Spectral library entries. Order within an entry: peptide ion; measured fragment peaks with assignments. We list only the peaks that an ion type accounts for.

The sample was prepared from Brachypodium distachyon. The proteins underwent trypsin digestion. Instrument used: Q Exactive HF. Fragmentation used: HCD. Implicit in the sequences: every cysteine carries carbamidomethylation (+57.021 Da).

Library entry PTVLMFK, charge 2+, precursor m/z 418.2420
(120.081;484) [Imm-F]
(129.102;600) [y1-H2O]
(130.087;469) [y1-NH3]
(147.113;754) [y1]
(171.113;915) [a2]
(173.129;129) [int TV-CO]
(181.097;480) [b2-H2O]
(183.113;54) [int TV-H2O]
(185.164;47) [int VL-CO]
(199.108;514) [b2]
(201.124;309) [int TV]
(213.160;255) [int VL]
(217.137;58) [int LM-CO]
(245.132;152) [int LM]
(251.122;112) [int MF-CO]
(276.170;134) [y2-H2O]
(279.117;67) [int MF]
(280.166;265) [b3-H2O]
(294.181;1000) [y2]
(296.194;45) [int TVL-H2O]
(298.176;266) [b3]
(314.208;443) [int TVL]
(344.200;140) [int VLM]
(383.265;106) [a4]
(392.199;31) [int LMF]
(393.250;38) [b4-H2O]
(411.262;235) [b4]
(425.222;550) [y3]
(538.307;420) [y4]
(542.301;35) [b5]
(637.374;497) [y5]
(720.413;40) [y6-H2O]
(738.423;755) [y6]
Confidence: very strong, 99%

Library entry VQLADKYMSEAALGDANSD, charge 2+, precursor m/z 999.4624
(136.076;75) [Imm-Y]
(174.087;91) [int NS-CO]
(186.087;218) [int AN]
(202.082;348) [int NS]
(203.065;138) [y2-H2O]
(211.108;193) [b2-NH3]
(221.077;194) [y2]
(228.134;1000) [b2]
(244.092;125) [int GDA]
(273.120;101) [int ANS]
(286.139;163) [int LGD]
(288.118;95) [int SEA]
(301.113;88) [int DAN]
(317.109;228) [y3-H2O]
(318.092;290) [y3-NH3]
(335.120;272) [y3]
(341.219;279) [b3]
(357.175;165) [int ALGD]
(358.136;240) [int GDAN]
(388.146;184) [y4-H2O]
(389.131;194) [y4-NH3]
(406.155;89) [y4]
(412.256;109) [b4]
(428.212;87) [int QLAD]
(504.156;93) [y5-NH3]
(527.283;126) [b5]
(560.194;186) [y6-H2O]
(561.179;408) [y6-NH3]
(578.204;251) [y6]
(618.797;110) [b11^2]
(655.383;101) [b6]
(673.279;70) [y7-H2O]
(674.261;150) [y7-NH3]
(691.287;270) [y7]
(762.333;104) [y8]
(800.423;94) [b7-H2O]
(818.444;214) [b7]
(949.477;191) [b8]
(1165.560;107) [b10]
(1236.587;106) [b11]
(1307.630;220) [b12]
(1420.694;108) [b13]
Confidence: very strong, 99%